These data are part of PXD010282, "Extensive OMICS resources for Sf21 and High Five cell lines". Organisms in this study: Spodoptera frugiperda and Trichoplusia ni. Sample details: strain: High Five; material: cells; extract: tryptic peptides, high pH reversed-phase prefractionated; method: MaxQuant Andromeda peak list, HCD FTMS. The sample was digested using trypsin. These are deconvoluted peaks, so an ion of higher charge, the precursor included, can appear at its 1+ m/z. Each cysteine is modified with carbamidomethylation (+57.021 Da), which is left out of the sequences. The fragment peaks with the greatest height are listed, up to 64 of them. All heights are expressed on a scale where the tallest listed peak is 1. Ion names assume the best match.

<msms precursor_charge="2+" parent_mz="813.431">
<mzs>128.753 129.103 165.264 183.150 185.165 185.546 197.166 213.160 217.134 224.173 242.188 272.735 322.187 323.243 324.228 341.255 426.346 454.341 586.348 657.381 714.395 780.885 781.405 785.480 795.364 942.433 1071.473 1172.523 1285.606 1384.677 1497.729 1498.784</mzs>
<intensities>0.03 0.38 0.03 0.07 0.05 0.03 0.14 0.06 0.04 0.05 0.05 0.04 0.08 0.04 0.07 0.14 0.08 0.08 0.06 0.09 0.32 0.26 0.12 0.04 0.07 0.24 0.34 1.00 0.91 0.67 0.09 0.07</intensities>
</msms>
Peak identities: y2 +FR 322.187; y6 795.364; y7 +F 942.433; y8 +E 1071.473; y9 +T 1172.523; y10 +I 1285.606; y11 +V 1384.677; b2 +KL 242.188; b3 +V 341.255; b4 +I 454.341; b2-H2O 224.173; b3-H2O 323.243; b3-NH3 324.228; a4 426.346; LV-CO internal 185.165; LV internal 213.160
Best candidate: KLVITEFNTEEFR
P(correct): 99%
Mods: none; Chemical formula: C74H116N18O23; Theoretical neutral mass: 1624.8461 Da; Bonds covered: 7 of 12; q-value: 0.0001; Observed mass: 1624.847 Da; Stretches of unproven order: K1-L2, N8-E11, F12-R13